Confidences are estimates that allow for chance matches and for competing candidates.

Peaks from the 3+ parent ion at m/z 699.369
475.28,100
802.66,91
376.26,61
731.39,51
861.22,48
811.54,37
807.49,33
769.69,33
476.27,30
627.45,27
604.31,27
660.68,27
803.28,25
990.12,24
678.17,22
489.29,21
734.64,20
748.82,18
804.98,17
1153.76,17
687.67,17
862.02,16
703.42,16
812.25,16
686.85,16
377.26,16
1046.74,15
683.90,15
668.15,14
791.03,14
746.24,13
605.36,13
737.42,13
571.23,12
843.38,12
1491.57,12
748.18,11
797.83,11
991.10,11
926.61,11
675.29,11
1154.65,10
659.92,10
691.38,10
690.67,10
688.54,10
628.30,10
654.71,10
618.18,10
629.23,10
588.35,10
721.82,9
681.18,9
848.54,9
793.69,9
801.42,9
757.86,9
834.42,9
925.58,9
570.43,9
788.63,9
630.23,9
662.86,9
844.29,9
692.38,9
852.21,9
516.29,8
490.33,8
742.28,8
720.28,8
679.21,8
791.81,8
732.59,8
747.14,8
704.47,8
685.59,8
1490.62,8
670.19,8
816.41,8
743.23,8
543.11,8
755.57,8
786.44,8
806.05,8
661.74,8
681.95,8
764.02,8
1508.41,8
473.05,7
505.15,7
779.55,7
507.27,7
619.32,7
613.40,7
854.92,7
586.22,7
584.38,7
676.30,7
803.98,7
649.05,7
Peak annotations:
m/z 376.26: y1
m/z 377.26: y1 M+1
m/z 475.28: y2
m/z 476.27: y2 M+1
m/z 516.29: b5
m/z 588.35: y3
m/z 627.45: y9^2
m/z 668.15: b12^2
m/z 675.29: y4
m/z 678.17: y10^2
m/z 734.64: y11^2
m/z 742.28: b7
m/z 791.03: y12^2
m/z 802.66: b15-H2O^2
m/z 811.54: b15^2
m/z 843.38: b8
m/z 861.22: b16^2
Leading candidate: EASDIILTDDNFSSIVK[TMT6plex] (confident, 99%)
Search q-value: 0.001
Protein's organism: Homo sapiens
Order not shown by the fragments: E1-I5, D9-F12

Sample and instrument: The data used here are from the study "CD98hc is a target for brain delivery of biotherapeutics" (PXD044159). organism=Homo sapiens. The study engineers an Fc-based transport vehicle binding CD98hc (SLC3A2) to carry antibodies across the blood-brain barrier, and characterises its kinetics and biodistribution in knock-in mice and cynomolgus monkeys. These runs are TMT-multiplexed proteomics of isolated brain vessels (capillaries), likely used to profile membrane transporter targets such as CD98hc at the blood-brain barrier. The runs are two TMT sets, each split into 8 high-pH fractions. Protein digestion was performed with trypsin. Run on Orbitrap Fusion, fragmented with CID. The fragment scans are low resolution (about ±0.5 m/z).